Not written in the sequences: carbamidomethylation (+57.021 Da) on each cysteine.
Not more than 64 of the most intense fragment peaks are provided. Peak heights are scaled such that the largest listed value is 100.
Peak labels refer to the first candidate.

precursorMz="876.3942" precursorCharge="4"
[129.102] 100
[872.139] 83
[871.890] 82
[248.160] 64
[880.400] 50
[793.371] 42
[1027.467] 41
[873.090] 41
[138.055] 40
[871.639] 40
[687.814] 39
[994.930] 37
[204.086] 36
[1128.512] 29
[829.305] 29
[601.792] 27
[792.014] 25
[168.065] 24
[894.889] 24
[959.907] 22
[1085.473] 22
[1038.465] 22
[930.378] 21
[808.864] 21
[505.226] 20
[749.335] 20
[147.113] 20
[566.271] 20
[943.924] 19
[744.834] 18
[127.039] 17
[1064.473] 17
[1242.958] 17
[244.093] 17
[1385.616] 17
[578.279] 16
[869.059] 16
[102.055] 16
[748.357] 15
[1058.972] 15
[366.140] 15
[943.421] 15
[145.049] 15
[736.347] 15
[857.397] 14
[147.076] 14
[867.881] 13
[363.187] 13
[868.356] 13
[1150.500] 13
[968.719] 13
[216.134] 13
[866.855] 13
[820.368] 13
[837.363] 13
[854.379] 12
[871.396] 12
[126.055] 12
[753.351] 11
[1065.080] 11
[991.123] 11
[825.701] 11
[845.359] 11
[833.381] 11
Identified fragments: 147.113 [y1], 248.160 [y2], 363.187 [y3], 578.279 [y5], 736.347 [y7], 793.371 [y8], 880.400 [y9], 1027.467 [y10], 1128.512 [y11], 1385.616 [y13], 857.397 [y16^2], 943.421 [y18^2], 1064.473 [y20^2], 1150.500 [y22^2], 505.226 [b5], 748.357 [b7], 566.271 [b11^2], 601.792 [b12^2], 687.814 [b14^2], 744.834 [b15^2], 808.864 [b16^2], 894.889 [b18^2], 994.930 [b20^2], 1058.972 [b21^2], 749.335 [b22^3], 792.014 [b23^3], 825.701 [b24^3], 1085.473 [b32^3], 129.102 [y1-H2O], 244.093 [b3-H2O], 147.076 [a2], 871.639 [parent-H2O^4], 871.890 [parent-NH3^4], 216.134 [SK internal], 102.055 [immonium E], 872.139 [parent-NH3^4 13C], 943.924 [y18^2 13C]
Likeliest peptide: SSSKDSRPSQAAGDNQGDEAKEQTFSGGTSQDTK as its M+1 isotope
Reliability: 90%
Alternatives: none
Elemental formula: C138H221N45O62
Matched intensity: 69%
Bond coverage: 20 of 33
Precursor neutral mass: 3501.548 Da (M+1 peak)
Order not shown by the fragments: S1-D5, S6-R7, P8-A11, G13-D14, G17-D18, E19-A20, G28-T29, S30-Q31

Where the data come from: Source species: Homo sapiens. Sample details: method: strong cation exchange fractionation; extract: strong cation exchange peptide fraction; fraction: SCX fraction 4. Proteolysis was carried out with trypsin. How were the ions fragmented? By HCD.